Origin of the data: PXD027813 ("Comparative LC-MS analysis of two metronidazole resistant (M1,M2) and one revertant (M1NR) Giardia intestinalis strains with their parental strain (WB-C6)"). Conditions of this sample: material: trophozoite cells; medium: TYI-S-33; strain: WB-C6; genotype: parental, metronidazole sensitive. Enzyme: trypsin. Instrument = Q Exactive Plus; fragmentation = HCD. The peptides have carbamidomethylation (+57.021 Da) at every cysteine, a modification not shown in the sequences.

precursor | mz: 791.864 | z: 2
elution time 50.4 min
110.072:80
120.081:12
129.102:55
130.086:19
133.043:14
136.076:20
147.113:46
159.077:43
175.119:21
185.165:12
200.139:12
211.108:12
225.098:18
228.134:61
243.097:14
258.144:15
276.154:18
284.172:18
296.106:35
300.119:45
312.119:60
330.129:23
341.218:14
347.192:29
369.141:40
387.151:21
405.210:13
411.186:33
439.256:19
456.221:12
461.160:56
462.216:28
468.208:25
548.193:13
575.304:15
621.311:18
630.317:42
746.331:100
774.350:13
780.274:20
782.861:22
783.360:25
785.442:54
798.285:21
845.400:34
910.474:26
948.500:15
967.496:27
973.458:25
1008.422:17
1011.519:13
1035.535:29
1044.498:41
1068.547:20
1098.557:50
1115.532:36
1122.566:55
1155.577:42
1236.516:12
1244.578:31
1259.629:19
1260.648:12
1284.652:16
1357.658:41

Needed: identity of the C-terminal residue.
K, that is, lysine.

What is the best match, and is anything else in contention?
1. CYHSSYPLLDAEK	99%

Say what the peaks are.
{"H immonium": 110.072, "y1-H2O": 129.102, "y1-NH3": 130.086, "a1": 133.043, "Y immonium": 136.076, "y1": 147.113, "y2-H2O": 258.144, "y2": 276.154, "a2": 296.106, "y3": 347.192, "internal PLLD": 439.256, "b3": 461.160, "y4": 462.216, "b4": 548.193, "y5": 575.304, "y11-H2O²⁺": 621.311, "y11²⁺": 630.317, "b6-H2O": 780.274, "prec-H2O²⁺": 782.861, "prec-H2O²⁺+i": 783.360, "y7": 785.442, "b6": 798.285, "y8": 948.500, "b8": 1008.422, "y9": 1035.535, "y10": 1122.566, "y11": 1259.629}

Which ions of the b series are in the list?
b3, b4, b6 and b8.